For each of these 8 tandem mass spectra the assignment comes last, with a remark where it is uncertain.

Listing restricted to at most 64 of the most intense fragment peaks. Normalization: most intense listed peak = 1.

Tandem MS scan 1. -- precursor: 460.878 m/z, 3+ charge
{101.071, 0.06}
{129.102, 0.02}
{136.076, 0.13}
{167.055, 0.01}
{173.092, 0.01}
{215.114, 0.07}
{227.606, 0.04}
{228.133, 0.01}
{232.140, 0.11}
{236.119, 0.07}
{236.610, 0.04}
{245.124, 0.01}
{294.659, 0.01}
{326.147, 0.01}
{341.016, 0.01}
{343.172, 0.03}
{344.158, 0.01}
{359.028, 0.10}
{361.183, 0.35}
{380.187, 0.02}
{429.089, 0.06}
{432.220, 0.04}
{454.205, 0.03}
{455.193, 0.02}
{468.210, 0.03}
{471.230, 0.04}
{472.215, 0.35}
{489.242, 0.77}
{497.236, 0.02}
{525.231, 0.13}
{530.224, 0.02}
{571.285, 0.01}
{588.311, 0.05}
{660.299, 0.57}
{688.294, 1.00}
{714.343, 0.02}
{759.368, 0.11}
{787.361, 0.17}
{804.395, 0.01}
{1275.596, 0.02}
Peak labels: 489.242: y4; 245.124: y4++; 588.311: y5 +V; 294.659: y5++; 471.230: y4-H2O; 472.215: y4-NH3; 236.119: y4-H2O++; 236.610: y4-NH3++; 571.285: y5-NH3; 101.071: imm Q; 136.076: imm Y
Likeliest peptide: DPYQSMAVADQR (tentative, 60%)
Measured neutral mass: 1379.612 Da

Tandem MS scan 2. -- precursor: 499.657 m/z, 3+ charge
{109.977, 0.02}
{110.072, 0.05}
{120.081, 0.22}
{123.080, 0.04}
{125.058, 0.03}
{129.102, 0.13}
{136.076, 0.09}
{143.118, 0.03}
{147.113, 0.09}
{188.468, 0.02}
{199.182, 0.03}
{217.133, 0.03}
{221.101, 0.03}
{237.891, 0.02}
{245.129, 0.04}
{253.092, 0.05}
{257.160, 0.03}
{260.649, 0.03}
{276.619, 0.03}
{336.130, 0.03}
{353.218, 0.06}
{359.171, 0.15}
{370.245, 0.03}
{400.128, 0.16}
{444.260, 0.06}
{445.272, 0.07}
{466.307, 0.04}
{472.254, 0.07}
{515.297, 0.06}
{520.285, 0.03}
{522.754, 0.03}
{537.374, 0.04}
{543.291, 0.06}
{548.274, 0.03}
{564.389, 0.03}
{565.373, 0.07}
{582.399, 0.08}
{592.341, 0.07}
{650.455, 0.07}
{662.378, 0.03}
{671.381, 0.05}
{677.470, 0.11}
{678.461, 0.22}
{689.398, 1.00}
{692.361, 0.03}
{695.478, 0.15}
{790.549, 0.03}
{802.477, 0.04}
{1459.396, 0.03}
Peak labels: 147.113: y1 +K; 445.272: y4 +NLA; 592.341: y5 +F; 689.398: y6 +P; 802.477: y7 +L; 257.160: b2 +QK; 370.245: b3 +L; 582.399: b5 +VL; 695.478: b6 +L; 129.102: y1-H2O; 120.081: b2-H2O++; 353.218: b3-NH3; 564.389: b5-H2O; 565.373: b5-NH3; 677.470: b6-H2O; 678.461: b6-NH3; 790.549: b7-H2O; 217.133: internal PF-CO; 245.129: internal PF; 359.171: internal PFN; 472.254: internal LPFN; 543.291: internal PFNLA
Likeliest peptide: QKLVLLLPFNLAK (firm, 99%)
Formula: C73H125N17O16
Theoretical neutral mass: 1495.9490 Da
Matched intensity: 71%
Measured neutral mass: 1495.949 Da

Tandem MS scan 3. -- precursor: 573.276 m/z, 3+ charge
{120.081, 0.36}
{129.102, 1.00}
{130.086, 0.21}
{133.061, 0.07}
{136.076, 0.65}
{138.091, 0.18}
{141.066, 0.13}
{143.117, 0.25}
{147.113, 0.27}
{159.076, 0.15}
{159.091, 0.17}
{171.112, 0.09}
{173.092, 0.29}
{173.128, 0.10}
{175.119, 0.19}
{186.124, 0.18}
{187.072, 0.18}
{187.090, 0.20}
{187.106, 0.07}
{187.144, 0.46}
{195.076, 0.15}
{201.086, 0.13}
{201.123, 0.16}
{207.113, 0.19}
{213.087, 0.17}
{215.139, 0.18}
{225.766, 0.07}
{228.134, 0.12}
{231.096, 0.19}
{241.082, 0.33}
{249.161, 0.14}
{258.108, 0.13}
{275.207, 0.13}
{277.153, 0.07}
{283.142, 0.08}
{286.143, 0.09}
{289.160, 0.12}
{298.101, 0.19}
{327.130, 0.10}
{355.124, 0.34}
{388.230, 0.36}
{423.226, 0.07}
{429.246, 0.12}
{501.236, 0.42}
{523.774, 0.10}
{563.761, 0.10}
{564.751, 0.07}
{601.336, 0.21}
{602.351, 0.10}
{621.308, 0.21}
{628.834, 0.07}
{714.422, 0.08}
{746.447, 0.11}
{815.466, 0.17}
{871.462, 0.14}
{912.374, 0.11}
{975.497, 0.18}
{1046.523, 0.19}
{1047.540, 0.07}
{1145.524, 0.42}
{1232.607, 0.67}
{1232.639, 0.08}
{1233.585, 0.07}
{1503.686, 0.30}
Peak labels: 147.113: y1 +K; 275.207: y2 +K; 601.336: y4 +YY; 714.422: y5 +I; 815.466: y6 +T; 975.497: y7 +C(+57.02); 1046.523: y8 +A; 523.774: y8++; 1232.607: y10 +GE; 129.102: y1-H2O; 130.086: y1-NH3; 241.082: b2-H2O; 298.101: b3-H2O; 355.124: b4-H2O; 231.096: a2; 228.134: internal GGL; 258.108: internal GEA; 136.076: imm Y
Likeliest peptide: EEGGLGEAC(+57.02)TIYYKK (firm, 99%)
Formula: C75H116N18O26S
Theoretical neutral mass: 1716.8029 Da
Matched intensity: 41%
Measured neutral mass: 1716.806 Da

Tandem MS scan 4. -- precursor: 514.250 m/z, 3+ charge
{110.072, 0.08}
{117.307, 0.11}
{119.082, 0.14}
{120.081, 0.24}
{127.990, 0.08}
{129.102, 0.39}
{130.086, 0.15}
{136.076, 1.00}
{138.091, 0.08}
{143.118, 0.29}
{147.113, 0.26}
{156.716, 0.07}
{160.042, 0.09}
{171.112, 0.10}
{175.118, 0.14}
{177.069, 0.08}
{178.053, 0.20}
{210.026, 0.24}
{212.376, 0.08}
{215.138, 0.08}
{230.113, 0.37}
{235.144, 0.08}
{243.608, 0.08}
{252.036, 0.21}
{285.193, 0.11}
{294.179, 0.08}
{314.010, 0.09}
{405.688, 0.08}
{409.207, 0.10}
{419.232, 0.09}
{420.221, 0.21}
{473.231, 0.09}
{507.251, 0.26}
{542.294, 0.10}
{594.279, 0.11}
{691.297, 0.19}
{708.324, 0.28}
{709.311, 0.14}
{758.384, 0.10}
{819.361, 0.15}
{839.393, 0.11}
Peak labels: 175.118: y1 +R; 420.221: y4 +STG; 507.251: y5 +S; 594.279: y6 +S; 708.324: y7 +N; 230.113: b2 +TQ; 542.294: b6; 691.297: y7-NH3; 819.361: y8-NH3; 136.076: imm Y
Likeliest peptide: TQVGGVYQNSSSTGR (firm, 99%)
Formula: C62H101N21O25
Theoretical neutral mass: 1539.7277 Da
Matched intensity: 41%
Measured neutral mass: 1539.728 Da

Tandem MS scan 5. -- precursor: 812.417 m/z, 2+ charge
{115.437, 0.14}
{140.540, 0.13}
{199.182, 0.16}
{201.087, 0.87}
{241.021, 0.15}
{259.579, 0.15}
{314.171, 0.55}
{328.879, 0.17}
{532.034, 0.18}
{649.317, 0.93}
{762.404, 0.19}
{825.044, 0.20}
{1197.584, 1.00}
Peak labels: 649.317: y5; 762.404: y6 +L; 1197.584: y10; 201.087: b2 +AE; 314.171: b3 +L
Likeliest peptide: AELIGSYQLPFEEK (good, 90%)
Formula: C75H114N16O24
Theoretical neutral mass: 1622.8192 Da
Matched intensity: 73%
Measured neutral mass: 1622.819 Da

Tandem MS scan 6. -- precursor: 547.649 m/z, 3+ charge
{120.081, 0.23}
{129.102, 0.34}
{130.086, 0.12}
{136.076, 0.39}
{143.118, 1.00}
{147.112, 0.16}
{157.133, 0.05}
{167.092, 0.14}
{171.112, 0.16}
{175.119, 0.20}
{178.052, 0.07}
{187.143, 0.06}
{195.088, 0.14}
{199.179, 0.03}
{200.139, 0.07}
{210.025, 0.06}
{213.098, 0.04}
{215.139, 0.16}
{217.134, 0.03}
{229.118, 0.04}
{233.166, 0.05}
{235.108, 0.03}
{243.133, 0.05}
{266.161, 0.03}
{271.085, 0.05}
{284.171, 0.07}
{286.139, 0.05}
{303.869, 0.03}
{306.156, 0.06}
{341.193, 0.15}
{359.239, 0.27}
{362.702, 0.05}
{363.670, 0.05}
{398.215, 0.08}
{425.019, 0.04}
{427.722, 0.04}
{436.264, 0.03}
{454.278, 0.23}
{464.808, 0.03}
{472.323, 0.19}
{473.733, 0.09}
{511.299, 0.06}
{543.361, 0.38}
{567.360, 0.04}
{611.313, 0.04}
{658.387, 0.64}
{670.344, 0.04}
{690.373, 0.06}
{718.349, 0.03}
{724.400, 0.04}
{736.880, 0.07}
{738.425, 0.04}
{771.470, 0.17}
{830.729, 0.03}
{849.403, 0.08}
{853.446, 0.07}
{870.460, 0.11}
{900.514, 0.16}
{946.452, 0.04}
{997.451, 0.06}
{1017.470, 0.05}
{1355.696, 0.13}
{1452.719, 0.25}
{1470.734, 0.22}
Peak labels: 175.119: y1 +R; 359.239: y3 +AL; 472.323: y4 +I; 543.361: y5 +A; 658.387: y6 +D; 771.470: y7 +L; 900.514: y8 +E; 129.102: b2++ +KK; 870.460: b7; 724.400: b6-NH3; 362.702: b6-NH3++; 853.446: b7-NH3
Likeliest peptide: KKENLQELDAIALR (firm, 99%)
Formula: C71H125N21O23
Theoretical neutral mass: 1639.9257 Da
Matched intensity: 33%
Measured neutral mass: 1639.925 Da

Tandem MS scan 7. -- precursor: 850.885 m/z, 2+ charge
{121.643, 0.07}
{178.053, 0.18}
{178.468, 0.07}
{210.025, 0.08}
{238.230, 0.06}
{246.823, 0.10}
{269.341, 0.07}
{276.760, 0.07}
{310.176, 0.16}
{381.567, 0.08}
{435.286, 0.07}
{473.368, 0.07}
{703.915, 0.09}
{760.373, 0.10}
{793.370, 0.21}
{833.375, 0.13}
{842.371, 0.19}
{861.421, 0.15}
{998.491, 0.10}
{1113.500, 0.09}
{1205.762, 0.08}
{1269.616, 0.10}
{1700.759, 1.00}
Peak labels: 760.373: y6; 861.421: y7 +T; 998.491: y8 +H; 1113.500: y9 +D; 1269.616: y11 +GV; 793.370: y14++ +NTT; 842.371: precursor-NH3++; 1700.759: precursor
Likeliest peptide: DNTTGVDHTWNGVER (good, 90%)
Formula: C70H105N23O27
Theoretical neutral mass: 1699.7550 Da
Matched intensity: 58%
Measured neutral mass: 1699.755 Da

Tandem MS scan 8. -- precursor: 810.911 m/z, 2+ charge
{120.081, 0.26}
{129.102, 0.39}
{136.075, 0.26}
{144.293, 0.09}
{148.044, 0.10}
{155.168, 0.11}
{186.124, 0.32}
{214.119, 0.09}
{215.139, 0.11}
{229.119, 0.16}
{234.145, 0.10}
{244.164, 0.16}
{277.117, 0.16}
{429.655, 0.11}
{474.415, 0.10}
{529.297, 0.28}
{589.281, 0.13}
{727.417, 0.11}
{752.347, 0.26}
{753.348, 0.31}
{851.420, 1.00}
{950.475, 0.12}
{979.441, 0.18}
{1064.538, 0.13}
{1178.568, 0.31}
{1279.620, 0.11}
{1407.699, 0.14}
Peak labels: 589.281: y5; 752.347: y6 +Y; 851.420: y7 +V; 950.475: y8 +V; 1064.538: y9 +N; 1178.568: y10 +N; 1279.620: y11 +T; 229.119: b2 +LD; 186.124: internal NV-CO; 214.119: internal NV; 215.139: internal IT; 136.075: imm Y
Likeliest peptide: LDITNNVVYNWGGR (firm, 99%)
Formula: C72H109N21O22
Theoretical neutral mass: 1619.8056 Da
Matched intensity: 54%
Measured neutral mass: 1619.807 Da

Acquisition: This sample is of Flavobacterium johnsoniae origin. Peptides were produced with trypsin as the protease. Note that the instrument was Q Exactive Plus. Charge deconvolution was applied to those fragments whose charge was readable.